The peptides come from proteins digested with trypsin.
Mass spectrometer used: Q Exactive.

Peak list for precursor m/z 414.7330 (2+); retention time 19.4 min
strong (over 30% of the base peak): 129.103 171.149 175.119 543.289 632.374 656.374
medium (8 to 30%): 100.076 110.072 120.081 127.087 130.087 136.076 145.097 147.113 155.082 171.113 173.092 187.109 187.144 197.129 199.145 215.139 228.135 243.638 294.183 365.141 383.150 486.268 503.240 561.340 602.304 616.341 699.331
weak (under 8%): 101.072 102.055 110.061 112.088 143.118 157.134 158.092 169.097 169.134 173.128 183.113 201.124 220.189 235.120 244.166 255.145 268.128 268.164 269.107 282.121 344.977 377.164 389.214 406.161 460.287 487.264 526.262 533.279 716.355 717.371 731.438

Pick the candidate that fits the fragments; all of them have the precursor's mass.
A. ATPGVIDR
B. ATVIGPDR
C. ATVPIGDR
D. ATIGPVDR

It's D: ATIGPVDR.

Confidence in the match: near certain
Ions assigned: y5 at 543.289; y1 at 175.119; y6 at 656.374; y4 at 486.268; a2 at 145.097; y4 2+ at 243.638; b2 at 173.092; b2-H2O at 155.082; b3-H2O at 268.164; y5-NH3 at 526.262; y1-NH3 at 158.092; immonium R-NH3 at 112.088; y3 at 389.214